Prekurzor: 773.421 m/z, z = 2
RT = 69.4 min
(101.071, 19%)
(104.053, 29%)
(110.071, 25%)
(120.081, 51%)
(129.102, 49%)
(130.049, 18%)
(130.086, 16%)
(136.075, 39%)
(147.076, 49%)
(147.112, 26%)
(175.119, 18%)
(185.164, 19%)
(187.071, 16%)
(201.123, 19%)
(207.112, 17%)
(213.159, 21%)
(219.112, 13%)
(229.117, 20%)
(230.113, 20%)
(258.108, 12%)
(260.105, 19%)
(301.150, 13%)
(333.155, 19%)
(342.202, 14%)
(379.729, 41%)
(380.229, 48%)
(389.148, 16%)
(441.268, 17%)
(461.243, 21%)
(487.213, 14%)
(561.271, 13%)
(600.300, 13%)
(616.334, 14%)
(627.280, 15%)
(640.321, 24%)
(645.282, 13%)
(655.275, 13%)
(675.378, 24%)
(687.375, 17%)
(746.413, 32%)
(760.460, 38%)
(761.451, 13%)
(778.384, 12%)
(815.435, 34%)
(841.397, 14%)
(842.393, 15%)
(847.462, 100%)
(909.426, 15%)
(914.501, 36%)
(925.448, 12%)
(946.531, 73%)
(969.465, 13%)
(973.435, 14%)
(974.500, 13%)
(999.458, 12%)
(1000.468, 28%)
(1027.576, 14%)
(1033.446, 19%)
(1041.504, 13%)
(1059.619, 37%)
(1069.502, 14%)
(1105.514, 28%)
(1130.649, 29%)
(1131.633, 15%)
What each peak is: 175.119 y1 +R; 461.243 y4 +GTQ; 675.378 y6 +TL; 746.413 y7 +A; 847.462 y8 +T; 946.531 y9 +V; 1059.619 y10 +L; 1130.649 y11 +A; 187.071 b2 +GE; 487.213 b5 +TQA; 600.300 b6 +L; 301.150 int. TQA; 101.071 immonium Q
Best match: GETQALVTATLGTQR (probable, 90%)
Theoretical neutral mass: 1544.8158 Da; Cleavages seen: 9 of 14; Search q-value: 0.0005; Species: Vibrio cholerae; Measured neutral mass: 1544.827 Da; Order taken from the database: G1-E2, T3-Q4, T10-L11, G12-Q14

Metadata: The analysed material came from Vibrio cholerae O1 biovar El Tor str. N16961. Experimental condition: material: cell lysate immunoprecipitate; genotype: wild type with empty vector control; treatment: anti-FLAG pull-down; medium: LB; time: mid-log phase. Cleaved with trypsin. Recorded with HCD fragmentation (instrument: Q Exactive Plus).